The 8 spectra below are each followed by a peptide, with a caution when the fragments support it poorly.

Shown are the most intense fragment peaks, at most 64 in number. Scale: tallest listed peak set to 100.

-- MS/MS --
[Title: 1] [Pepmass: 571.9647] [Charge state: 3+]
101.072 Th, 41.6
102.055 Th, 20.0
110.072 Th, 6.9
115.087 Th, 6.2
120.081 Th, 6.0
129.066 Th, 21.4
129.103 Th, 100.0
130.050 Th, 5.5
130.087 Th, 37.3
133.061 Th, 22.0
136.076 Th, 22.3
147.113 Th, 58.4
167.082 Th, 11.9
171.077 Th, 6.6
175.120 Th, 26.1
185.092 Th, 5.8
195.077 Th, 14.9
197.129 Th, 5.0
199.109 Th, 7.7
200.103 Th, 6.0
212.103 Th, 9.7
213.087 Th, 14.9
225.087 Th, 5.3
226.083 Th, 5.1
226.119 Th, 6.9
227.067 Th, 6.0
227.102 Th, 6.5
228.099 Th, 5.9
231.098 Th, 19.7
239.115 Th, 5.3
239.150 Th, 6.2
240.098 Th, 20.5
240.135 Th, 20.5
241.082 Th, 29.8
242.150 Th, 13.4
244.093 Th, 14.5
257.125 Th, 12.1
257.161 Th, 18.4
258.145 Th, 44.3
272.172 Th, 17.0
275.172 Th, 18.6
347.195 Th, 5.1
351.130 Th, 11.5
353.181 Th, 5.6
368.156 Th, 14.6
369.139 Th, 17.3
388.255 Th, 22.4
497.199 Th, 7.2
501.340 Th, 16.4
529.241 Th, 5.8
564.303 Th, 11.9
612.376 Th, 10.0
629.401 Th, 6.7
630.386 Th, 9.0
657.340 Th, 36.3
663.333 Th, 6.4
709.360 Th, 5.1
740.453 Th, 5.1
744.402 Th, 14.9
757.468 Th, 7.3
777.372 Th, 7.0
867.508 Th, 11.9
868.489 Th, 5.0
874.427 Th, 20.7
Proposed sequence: AKGSQAPSLPNTSEAQK
How sure: probable
Bond coverage: 6 of 16
Order taken from the database: A1-G3, S4-L9, T12-A15
Annotation:
immonium Q 101.072
immonium E 102.055
y1-H2O 129.103
y1-NH3 130.087
y1 147.113
b3-H2O 239.150
b3-NH3 240.135
b3 257.161
y2-NH3 258.145
y2 275.172
y6 663.333
b8-H2O 709.360
y7 777.372
y8 874.427

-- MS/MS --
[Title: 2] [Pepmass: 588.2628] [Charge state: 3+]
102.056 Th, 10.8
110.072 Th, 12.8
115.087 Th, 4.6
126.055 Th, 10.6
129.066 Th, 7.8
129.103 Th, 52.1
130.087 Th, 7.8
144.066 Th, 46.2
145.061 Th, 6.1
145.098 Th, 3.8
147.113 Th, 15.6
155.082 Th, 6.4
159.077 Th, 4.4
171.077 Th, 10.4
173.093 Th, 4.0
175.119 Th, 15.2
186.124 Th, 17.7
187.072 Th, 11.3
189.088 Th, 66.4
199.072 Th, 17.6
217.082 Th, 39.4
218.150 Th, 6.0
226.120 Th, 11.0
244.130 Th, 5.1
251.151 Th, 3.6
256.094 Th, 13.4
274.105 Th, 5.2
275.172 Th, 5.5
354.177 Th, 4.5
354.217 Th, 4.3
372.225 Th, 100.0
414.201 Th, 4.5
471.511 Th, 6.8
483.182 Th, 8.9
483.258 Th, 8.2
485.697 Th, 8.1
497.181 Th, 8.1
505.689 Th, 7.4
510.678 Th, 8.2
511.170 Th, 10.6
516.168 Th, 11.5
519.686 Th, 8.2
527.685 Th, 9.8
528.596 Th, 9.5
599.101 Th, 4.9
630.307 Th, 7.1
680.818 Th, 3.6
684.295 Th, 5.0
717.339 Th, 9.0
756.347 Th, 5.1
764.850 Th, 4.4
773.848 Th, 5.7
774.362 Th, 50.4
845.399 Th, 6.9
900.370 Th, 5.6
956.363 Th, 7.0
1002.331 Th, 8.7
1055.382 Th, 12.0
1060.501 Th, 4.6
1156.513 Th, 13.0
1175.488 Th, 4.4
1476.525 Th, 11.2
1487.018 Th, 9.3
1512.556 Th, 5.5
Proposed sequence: DTGEGKDGGTAGSEEPGAK
How sure: confident
Bond coverage: 12 of 18
Order taken from the database: D1-T2, G5-D7, G8-T10
Annotation:
immonium E 102.056
int AG 129.066
y1-H2O 129.103
y1-NH3 130.087
int GS 145.061
int TA-CO 145.098
y1 147.113
int PG 155.082
int TG 159.077
int TA 173.093
int GK 186.124
int GE 187.072
a2 189.088
b2-H2O 199.072
b2 217.082
y2 218.150
int PGA 226.120
int KD 244.130
b3-H2O 256.094
b3 274.105
y3 275.172
y4 372.225
y9-H2O++ 414.201
y5-H2O 483.258
y6 630.307
y15++ 680.818
y7 717.339
y8-H2O 756.347
y17-H2O++ 764.850
y17++ 773.848
y8 774.362
y9 845.399
b10-H2O 900.370
y12 1060.501

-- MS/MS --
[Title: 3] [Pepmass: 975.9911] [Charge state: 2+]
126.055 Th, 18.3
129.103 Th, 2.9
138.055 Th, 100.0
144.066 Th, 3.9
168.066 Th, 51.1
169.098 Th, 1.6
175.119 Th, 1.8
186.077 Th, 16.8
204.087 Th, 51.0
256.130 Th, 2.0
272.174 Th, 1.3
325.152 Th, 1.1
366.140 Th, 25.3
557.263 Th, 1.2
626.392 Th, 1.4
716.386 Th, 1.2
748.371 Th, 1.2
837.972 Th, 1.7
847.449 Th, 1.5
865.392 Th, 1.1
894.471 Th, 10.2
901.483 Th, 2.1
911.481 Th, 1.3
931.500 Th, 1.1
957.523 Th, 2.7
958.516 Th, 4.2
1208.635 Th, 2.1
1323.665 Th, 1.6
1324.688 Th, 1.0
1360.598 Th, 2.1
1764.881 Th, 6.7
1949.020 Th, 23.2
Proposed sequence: VSPASSVDSNIPSSQGYKK
How sure: possible
Annotation:
y1-H2O 129.103
b2-H2O 169.098
y8 894.471
y11 1208.635
y12 1323.665
y17 1764.881

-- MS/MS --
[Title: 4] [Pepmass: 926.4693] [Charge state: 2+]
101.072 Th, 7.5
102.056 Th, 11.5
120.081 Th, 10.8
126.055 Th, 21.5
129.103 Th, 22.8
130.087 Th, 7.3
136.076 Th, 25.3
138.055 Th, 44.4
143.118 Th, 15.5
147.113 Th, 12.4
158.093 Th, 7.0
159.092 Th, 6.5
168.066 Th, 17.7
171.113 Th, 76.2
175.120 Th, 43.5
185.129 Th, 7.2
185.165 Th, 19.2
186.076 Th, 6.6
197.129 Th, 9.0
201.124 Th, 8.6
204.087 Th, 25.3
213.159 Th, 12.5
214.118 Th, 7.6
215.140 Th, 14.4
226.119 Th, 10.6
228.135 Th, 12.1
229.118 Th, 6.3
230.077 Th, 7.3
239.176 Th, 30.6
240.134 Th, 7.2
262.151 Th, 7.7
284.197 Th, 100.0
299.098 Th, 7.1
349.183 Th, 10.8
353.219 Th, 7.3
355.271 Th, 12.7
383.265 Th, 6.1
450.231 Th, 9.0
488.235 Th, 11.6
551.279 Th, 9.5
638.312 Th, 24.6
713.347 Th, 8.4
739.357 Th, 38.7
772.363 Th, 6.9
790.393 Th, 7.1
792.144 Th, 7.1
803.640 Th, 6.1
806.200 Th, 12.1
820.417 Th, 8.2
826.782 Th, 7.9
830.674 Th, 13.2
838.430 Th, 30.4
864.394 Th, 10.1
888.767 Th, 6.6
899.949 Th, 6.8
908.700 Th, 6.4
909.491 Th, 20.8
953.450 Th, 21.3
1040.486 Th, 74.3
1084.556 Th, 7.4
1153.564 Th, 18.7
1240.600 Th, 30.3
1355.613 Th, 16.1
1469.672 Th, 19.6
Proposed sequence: VALVNDSLSDVTSTTSSR
How sure: confident
Bond coverage: 15 of 17
Order taken from the database: V1-A2, N5-D6
Annotation:
a2 143.118
y1-NH3 158.093
b2 171.113
y1 175.120
int AL 185.129
int LV-CO 185.165
int SL 201.124
int LV 213.159
int VN 214.118
int ND 230.077
y2 262.151
b3 284.197
y3 349.183
a4 355.271
b4 383.265
y4 450.231
y5 551.279
y6 638.312
y7 739.357
y8-H2O 820.417
y8 838.430
y9 953.450
y10 1040.486
y11 1153.564
y12 1240.600
y14 1469.672

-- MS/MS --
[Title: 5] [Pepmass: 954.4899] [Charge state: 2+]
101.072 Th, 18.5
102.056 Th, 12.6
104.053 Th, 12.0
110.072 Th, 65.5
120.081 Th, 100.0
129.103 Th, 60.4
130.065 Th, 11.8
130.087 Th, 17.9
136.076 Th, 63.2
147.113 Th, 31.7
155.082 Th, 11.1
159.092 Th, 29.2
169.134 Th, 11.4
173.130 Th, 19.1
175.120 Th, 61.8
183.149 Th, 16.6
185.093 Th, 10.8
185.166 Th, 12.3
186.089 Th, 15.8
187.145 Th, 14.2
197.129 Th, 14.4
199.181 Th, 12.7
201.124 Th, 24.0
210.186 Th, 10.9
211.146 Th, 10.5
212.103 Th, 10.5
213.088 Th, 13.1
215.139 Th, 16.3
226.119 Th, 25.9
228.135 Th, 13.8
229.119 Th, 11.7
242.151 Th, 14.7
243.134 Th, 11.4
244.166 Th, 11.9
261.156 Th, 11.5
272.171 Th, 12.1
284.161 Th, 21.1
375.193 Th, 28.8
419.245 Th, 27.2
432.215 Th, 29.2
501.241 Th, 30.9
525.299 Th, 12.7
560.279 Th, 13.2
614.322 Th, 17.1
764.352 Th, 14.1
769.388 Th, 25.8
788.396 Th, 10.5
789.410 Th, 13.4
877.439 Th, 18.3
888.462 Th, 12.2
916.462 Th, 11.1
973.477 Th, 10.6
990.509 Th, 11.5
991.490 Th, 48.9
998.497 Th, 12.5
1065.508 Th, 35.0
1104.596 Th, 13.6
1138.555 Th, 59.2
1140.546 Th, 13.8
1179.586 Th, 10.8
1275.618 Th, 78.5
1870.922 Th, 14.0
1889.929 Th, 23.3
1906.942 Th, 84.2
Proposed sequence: LYVGSLHFNITEDMLR
How sure: probable
Bond coverage: 7 of 15
Order taken from the database: L1-L6, T11-D13, M14-L15
Annotation:
immonium E 102.056
immonium M 104.053
immonium H 110.072
immonium F 120.081
immonium Y 136.076
y1 175.120
y3 419.245
b11-H2O++ 614.322
y6 764.352
y7 877.439
y8-H2O 973.477
y8 991.490
y9 1138.555
y10 1275.618

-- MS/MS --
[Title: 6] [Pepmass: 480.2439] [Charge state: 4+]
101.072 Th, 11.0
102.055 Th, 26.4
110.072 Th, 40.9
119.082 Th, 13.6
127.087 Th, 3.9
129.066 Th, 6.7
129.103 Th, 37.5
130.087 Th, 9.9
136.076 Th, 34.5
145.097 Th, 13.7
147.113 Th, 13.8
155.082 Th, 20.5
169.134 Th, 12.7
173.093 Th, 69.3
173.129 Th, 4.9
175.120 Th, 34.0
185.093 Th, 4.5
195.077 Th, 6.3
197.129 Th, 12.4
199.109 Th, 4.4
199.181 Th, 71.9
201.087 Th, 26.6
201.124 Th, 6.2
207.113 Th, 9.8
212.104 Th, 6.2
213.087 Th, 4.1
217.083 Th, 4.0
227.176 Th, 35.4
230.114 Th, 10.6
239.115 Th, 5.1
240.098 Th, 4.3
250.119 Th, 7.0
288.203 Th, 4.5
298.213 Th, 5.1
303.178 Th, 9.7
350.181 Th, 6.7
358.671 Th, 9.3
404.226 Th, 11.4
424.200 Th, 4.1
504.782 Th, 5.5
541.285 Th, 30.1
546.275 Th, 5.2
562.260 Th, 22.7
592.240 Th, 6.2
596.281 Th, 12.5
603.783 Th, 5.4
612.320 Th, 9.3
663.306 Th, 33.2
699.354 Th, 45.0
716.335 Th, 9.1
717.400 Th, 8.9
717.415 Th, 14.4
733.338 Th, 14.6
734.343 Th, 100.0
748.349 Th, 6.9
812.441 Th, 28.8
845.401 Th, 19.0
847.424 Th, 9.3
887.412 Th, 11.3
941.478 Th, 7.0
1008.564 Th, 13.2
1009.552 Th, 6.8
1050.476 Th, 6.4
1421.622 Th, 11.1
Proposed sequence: AETQGANHTPVISAHQTR
How sure: probable
Bond coverage: 8 of 17
Order taken from the database: A1-E2, T3-T9, P10-V11, Q16-T17
Annotation:
immonium Q 101.072
immonium E 102.055
immonium H 110.072
a2 173.093
y1 175.120
b2 201.087
y6++ 350.181
y3 404.226
y9++ 504.782
y4 541.285
y5 612.320
y6 699.354
y7 812.441
y9 1008.564

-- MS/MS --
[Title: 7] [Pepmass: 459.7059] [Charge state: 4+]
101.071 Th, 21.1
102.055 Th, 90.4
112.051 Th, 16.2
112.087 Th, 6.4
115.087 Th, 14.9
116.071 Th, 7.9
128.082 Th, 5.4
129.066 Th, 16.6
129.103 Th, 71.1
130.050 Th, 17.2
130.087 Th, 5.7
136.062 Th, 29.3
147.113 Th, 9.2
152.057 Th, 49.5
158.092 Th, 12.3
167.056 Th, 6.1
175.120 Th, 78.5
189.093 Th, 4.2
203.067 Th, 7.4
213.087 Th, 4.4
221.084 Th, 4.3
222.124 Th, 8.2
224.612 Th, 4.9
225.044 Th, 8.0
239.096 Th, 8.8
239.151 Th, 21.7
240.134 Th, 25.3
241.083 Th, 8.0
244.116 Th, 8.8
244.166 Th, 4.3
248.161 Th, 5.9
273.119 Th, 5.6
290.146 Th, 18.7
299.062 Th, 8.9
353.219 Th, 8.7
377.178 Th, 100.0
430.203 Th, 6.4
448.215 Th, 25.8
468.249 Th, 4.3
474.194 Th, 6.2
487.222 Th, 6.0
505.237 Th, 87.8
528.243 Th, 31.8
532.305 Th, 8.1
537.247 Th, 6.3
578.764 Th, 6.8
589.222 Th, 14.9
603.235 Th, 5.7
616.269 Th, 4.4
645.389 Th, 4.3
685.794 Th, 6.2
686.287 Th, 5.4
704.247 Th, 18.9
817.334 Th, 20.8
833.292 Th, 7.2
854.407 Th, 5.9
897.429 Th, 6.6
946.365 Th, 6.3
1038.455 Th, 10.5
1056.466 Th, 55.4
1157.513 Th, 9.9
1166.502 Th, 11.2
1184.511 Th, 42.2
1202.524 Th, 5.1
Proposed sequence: QKIDDRDSDEEGASDR
How sure: probable
Bond coverage: 7 of 15
Order taken from the database: Q1-D9
Annotation:
a1 101.071
immonium E 102.055
immonium R-NH3 112.087
int GA 129.066
y1-NH3 158.092
y1 175.120
y3++ 189.093
int DS 203.067
y4++ 224.612
b2-H2O 239.151
b2-NH3 240.134
y5-H2O++ 244.116
y2-NH3 273.119
y2 290.146
b3-NH3 353.219
y3 377.178
y4-H2O 430.203
y4 448.215
b4-NH3 468.249
y9-H2O++ 474.194
y5 505.237
b9-H2O++ 528.243
b9++ 537.247
y6-H2O 616.269
b12-H2O++ 685.794
b12-NH3++ 686.287
b7-NH3 854.407
b9-NH3 1056.466
b10-H2O 1184.511
b10 1202.524

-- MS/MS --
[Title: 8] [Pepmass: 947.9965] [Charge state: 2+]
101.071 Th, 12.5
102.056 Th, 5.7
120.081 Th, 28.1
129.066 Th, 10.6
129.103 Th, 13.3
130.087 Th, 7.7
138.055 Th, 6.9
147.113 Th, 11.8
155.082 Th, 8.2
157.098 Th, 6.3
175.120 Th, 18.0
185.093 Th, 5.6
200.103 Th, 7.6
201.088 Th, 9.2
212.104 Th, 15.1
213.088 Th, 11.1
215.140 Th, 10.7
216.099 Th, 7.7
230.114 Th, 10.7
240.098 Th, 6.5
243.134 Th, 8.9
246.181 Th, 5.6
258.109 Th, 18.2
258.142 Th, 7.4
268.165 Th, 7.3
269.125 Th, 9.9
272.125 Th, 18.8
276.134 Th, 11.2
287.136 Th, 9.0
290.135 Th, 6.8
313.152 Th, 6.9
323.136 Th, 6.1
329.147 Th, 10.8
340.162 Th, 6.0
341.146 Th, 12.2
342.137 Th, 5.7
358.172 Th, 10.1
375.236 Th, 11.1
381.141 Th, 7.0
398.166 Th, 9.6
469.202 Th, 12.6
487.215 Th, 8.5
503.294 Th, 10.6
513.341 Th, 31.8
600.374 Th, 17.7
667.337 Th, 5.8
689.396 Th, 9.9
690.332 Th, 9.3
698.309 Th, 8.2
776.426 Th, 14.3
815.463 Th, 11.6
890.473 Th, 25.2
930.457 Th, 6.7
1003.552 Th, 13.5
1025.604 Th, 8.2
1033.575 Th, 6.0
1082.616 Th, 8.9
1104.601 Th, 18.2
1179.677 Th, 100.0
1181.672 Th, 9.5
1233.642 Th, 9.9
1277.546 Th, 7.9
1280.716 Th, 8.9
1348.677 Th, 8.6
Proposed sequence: ASAGAEQTPGPLSQSPGLVK
How sure: confident
Bond coverage: 13 of 19
Order taken from the database: A1-A3, P11-L12, S13-Q14, P16-L18
Annotation:
immonium Q 101.071
immonium E 102.056
y1-H2O 129.103
y1-NH3 130.087
y1 147.113
int AGA 200.103
b3-H2O 212.104
int SAG 216.099
b3 230.114
int GAE-H2O 240.098
y2 246.181
int GAE 258.109
int GPL 268.165
b4-H2O 269.125
b4 287.136
int QSP 313.152
int AEQ 329.147
b5-H2O 340.162
b5 358.172
b6-H2O 469.202
b6 487.215
y5 513.341
y6 600.374
b8-H2O 698.309
y8 815.463
y10 1025.604
y11 1082.616
y12 1179.677
y13 1280.716

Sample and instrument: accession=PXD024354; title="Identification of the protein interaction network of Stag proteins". Species: Homo sapiens. The study maps chromatin-bound STAG1 (SA1) interaction partners in HCT116 cells with and without acute auxin-induced RAD21 (cohesin) degradation. SA1 immunoprecipitations from untreated, auxin-treated, control siRNA and SA1 siRNA cells, plus IgG mock pulldowns, were compared by label-free quantification in three biological replicates. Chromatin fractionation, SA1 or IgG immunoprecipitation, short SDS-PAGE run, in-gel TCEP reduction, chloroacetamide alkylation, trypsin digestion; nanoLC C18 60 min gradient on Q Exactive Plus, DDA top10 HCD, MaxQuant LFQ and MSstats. Proteolytic enzyme: trypsin. These are deconvoluted peaks, so an ion of higher charge, the precursor included, can appear at its 1+ m/z.